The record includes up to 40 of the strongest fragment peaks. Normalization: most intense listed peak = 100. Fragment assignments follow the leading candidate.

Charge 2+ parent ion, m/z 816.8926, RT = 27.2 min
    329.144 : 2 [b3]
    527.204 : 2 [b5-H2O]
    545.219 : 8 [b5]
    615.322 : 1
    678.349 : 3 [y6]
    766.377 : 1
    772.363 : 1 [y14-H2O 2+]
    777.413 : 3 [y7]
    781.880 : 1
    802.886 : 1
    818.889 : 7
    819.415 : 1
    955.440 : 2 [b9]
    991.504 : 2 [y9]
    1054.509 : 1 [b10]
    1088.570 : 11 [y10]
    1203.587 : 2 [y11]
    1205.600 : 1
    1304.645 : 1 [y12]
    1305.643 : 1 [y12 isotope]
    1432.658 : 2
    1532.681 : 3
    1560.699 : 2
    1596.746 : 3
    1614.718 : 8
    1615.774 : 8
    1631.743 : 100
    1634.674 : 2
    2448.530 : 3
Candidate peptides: {"AQETDPDVVVMATEK": "99%"}
Chemical formula: C68H113N17O27S; Calculated mass: 1631.7713 Da; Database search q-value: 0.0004; Neutral mass: 1631.771 Da

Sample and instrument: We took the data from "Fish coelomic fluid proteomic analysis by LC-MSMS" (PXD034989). Sample conditions: organism: Oncorhynchus mykiss. Enzymatic digestion was performed using trypsin. Tandem mass spectra were obtained on timsTOF Pro.